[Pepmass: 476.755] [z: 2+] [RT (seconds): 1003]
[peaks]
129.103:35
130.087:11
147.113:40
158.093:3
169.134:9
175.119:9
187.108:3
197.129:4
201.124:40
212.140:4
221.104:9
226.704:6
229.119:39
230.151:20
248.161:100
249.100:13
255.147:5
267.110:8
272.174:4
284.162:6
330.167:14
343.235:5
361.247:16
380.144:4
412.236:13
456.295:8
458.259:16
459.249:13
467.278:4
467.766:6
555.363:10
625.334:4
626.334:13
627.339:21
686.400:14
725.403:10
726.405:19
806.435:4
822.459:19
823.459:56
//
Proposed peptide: EHMVLAPR (prob. 0.99)
Molecular formula: C41H69N13O11S
Intensity explained: 24%
Backbone bonds with an ion: 6 of 7
Protein's organism: Homo sapiens
Peak assignments:
y1-NH3	158.093
y1	175.119
b2-H2O	249.100
y2-NH3	255.147
b2	267.110
y2	272.174
b3-H2O	380.144
y7++	412.236
y4	456.295
y5	555.363
y6	686.400
y7-NH3	806.435
y7	823.459

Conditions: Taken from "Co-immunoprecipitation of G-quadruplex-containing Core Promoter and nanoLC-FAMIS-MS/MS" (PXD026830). In terms of species, the sample is from Homo sapiens. Sample conditions: strain: HEK293T; material: nuclear extract; extract: pull-down with biotinylated G4-containing core promoter DNA; treatment: vehicle (DMSO). The protein sample was treated with trypsin for digestion. Instrument: Orbitrap Exploris 480 (fragmentation by HCD).